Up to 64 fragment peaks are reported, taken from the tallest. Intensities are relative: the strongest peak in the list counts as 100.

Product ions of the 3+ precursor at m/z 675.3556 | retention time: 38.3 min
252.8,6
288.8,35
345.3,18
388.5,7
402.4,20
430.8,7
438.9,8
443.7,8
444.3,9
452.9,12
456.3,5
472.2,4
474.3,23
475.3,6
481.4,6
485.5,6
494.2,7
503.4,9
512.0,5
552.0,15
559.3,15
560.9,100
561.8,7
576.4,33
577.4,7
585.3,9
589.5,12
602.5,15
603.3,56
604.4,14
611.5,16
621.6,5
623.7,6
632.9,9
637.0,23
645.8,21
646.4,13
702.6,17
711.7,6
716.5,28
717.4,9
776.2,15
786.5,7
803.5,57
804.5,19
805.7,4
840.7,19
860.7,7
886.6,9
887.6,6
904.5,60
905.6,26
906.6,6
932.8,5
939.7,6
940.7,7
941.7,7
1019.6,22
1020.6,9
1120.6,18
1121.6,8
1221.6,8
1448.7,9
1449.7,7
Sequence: (+304.21)-RDVQTTDTSIEELGR (0.99)
Modifications: an iTRAQ 8-plex tag on the N-terminus; Chemical formula: C76[13C]7H142N25[15N]O32; Theoretical neutral mass: 2023.0489 Da; Precursor mass error: -1.9 ppm; Intensity explained: 72%; Backbone bonds with an ion: 6 of 14; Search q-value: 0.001
Annotated peaks: 560.9 -> y10(2+) or b7(2+), 904.5 -> y8 or b5, 803.5 -> y7 or b4, 603.3 -> y5, 288.8 -> b2(2+), 576.4 -> b2, 716.5 -> y6, 474.3 -> y4, 1019.6 -> y9, 402.4 -> y7(2+) or b4(2+), 840.7 -> b12(2+), 345.3 -> y3, 1120.6 -> y10 or b7, 702.6 -> b10-H2O(2+), 611.5 -> y11(2+) or b8(2+), 552.0 -> b7-H2O(2+) or y10-H2O(2+), 559.3 -> b2-NH3, 602.5 -> b8-H2O(2+) or y11-H2O(2+), 776.2 -> b11(2+), 604.4 -> y5+i, 452.9 -> y8(2+) or b5(2+), 503.4 -> b6(2+), 1020.6 -> y9+i, 585.3 -> y5-H2O, 886.6 -> b5-H2O, 717.4 -> y6+i, 1448.7 -> y13, 1221.6 -> y11 or b8, 443.7 -> y8-H2O(2+) or b5-H2O(2+), 1449.7 -> y13+i, 577.4 -> b2+i, 711.7 -> b10(2+), 475.3 -> y4+i, 456.3 -> y4-H2O

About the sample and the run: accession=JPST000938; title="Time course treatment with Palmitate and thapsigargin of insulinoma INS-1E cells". Sample species: Rattus rattus. Experimental condition: material: INS-1E insulinoma cells; strain: INS-1E. Protein cleavage by trypsin. Instrument: LTQ Orbitrap Velos, CID. Fragment m/z values are accurate only to about 0.5.